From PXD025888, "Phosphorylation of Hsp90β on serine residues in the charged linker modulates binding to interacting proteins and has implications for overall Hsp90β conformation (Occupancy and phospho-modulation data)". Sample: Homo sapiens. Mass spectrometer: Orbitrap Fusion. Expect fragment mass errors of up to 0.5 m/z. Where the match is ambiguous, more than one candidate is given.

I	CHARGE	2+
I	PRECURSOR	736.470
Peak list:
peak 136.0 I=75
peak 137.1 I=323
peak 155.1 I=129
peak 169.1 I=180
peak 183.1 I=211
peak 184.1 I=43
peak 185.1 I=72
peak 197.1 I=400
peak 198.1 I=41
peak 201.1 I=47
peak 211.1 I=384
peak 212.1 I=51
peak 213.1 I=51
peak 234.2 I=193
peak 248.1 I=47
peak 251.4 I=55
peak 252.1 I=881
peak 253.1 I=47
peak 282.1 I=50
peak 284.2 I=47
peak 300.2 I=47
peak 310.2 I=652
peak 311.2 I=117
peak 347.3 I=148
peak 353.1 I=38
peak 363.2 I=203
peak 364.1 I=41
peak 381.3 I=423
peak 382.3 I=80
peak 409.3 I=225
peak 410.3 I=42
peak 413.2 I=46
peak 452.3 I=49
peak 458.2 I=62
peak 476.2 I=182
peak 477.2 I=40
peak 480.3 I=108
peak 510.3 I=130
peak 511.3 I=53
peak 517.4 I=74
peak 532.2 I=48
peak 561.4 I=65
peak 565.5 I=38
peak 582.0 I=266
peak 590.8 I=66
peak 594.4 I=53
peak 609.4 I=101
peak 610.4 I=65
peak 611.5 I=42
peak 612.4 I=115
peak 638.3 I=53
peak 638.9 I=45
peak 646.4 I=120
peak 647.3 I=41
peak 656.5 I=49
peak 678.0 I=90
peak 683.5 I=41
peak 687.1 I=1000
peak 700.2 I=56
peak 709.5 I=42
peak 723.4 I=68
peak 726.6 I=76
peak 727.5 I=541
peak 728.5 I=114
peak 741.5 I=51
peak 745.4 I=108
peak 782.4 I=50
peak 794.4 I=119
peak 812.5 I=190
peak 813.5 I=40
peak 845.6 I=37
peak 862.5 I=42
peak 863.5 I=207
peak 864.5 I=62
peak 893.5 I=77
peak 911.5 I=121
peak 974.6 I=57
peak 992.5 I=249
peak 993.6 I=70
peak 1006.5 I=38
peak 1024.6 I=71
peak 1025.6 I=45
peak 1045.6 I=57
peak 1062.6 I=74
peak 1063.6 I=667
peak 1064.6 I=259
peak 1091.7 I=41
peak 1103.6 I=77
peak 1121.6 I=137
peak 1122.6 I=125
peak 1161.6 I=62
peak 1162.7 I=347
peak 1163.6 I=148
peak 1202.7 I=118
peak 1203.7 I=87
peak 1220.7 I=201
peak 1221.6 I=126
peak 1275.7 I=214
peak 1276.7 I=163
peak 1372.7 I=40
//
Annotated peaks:
y(1)	155.1
y(2)	252.1
y(3)	381.3
y(4)	517.4
y(7)	863.5
y(8)	992.5
y(9)	1063.6
y(10)	1162.7
y(10)(2+)	582.0
y(11)	1275.7
y(12)	1372.7
y(12)(2+)	687.1
b(2)	197.1
b(3)	310.2
b(4)	409.3
b(5)	480.3
b(6)	609.4
b(7)	745.4
b(10)	1091.7
b(11)	1220.7
y(1)-H2O	137.1
y(2)-H2O	234.2
y(3)-H2O	363.2
y(5)-H2O	612.4
y(6)-H2O	709.5
y(7)-H2O	845.6
y(8)-H2O	974.6
y(9)-H2O	1045.6
y(12)-H2O(2+)	678.0
b(11)-H2O	1202.7
a(2)	169.1
a(3)	282.1
a(5)	452.3
y(3) isotope	382.3
b(4) isotope	410.3
y(7) isotope	864.5
y(8) isotope	993.6
y(9) isotope	1064.6
y(10) isotope	1163.6
b(11) isotope	1221.6
y(11) isotope	1276.7
Hits:
1. VPLVAEK[Label:13C(6)15N(2)]PLK[Label:13C(6)15N(2)]EPK[Label:13C(6)15N(2)] | 0.99
Chemical formula: C50[13C]18H118N10[15N]6O18 | Protein's organism: Homo sapiens | Precursor neutral mass: 1470.925 Da